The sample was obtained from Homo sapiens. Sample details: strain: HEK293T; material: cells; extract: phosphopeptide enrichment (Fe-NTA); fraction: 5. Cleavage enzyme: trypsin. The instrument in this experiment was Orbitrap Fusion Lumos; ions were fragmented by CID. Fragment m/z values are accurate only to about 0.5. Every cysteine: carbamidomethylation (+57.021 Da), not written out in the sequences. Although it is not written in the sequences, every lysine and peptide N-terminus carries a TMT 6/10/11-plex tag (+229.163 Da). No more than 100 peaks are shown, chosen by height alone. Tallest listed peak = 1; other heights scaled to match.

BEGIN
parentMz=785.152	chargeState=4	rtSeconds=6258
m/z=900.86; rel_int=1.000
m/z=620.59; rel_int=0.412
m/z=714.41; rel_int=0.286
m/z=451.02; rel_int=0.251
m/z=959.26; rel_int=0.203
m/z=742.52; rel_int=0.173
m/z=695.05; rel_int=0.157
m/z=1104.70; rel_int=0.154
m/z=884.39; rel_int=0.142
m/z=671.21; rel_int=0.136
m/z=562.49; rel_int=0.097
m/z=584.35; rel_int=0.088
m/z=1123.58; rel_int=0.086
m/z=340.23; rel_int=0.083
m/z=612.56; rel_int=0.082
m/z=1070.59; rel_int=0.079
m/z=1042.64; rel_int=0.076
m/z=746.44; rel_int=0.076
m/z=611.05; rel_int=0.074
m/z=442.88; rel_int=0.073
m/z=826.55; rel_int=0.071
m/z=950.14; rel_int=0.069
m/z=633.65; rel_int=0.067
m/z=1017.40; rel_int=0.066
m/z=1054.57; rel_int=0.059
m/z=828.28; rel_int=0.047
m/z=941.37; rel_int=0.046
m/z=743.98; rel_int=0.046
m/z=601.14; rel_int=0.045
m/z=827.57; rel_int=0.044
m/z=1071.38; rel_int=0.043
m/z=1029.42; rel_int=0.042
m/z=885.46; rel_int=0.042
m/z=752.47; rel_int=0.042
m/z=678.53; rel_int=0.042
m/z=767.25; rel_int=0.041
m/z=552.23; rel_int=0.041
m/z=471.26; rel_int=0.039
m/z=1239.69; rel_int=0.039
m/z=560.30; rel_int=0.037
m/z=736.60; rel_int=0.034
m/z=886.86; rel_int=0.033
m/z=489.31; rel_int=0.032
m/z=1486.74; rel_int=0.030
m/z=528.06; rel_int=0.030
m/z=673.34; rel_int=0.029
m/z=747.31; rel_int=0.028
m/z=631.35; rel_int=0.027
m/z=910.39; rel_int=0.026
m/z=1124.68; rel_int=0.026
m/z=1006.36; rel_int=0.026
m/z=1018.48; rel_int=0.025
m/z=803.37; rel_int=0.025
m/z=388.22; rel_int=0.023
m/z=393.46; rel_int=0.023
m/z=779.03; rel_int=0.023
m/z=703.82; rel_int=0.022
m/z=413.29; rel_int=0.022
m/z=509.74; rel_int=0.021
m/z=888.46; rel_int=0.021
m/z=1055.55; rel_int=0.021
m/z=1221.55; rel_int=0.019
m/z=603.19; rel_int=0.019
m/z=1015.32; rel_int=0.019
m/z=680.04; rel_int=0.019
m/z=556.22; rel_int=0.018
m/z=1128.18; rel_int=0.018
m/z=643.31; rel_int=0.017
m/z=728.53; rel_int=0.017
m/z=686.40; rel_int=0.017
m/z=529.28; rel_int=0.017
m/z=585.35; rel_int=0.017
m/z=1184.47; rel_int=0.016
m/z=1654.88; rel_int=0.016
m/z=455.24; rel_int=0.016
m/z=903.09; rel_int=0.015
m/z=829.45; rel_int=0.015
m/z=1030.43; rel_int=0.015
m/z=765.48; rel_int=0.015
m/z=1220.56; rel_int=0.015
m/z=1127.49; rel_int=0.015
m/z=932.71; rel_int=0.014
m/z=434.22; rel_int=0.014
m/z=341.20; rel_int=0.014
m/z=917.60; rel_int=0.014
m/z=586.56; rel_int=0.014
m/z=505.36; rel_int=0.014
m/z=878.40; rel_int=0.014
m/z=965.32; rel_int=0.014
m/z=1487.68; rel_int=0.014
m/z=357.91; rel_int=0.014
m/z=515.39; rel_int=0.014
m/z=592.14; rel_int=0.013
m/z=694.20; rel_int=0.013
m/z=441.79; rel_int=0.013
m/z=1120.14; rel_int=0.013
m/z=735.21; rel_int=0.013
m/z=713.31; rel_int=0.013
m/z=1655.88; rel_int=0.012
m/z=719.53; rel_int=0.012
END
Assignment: EVAGGAAVGLS(+79.97)PPAPAPFPLEPGDAATAAAR, probability 0.99
Theoretical neutral mass: 3136.5797 Da
Cleavages seen: 16 of 30
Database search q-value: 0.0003
Source protein: Homeobox protein SIX4 (SIX4, Q9UIU6)
Species: Homo sapiens
Observed mass: 3136.579 Da
Order not fixed by the main ion series: E1-A6, A7-V8, G9-L10, P13-A14, P15-A16, P17-F18, P19-L20, A28-R31
Matched peaks: 388.22 -> y4 | 451.02 -> y10^2+ | 489.31 -> y5 | 560.30 -> y6 | 562.49 -> b11-98^2+ | 620.59 -> y13^2+ | 631.35 -> y7 | 695.05 -> b14-98^2+ | 714.41 -> b6 | 742.52 -> y15^2+ | 746.44 -> y8 | 747.31 -> y8 isotope | 779.03 -> b16-98^2+ | 803.37 -> y9 | 826.55 -> y17^2+ | 884.39 -> b8 | 885.46 -> b8 isotope | 900.86 -> b18-98^2+ | 910.39 -> y19^2+ | 959.26 -> y20^2+ | 1006.36 -> b20-98^2+ | 1029.42 -> y11 | 1030.43 -> y11 isotope | 1042.64 -> y21^2+ | 1054.57 -> b10 | 1055.55 -> b10 isotope | 1070.59 -> b21-98^2+ | 1123.58 -> b11-98 | 1239.69 -> y13 | 1486.74 -> b14 | 1487.68 -> b14 isotope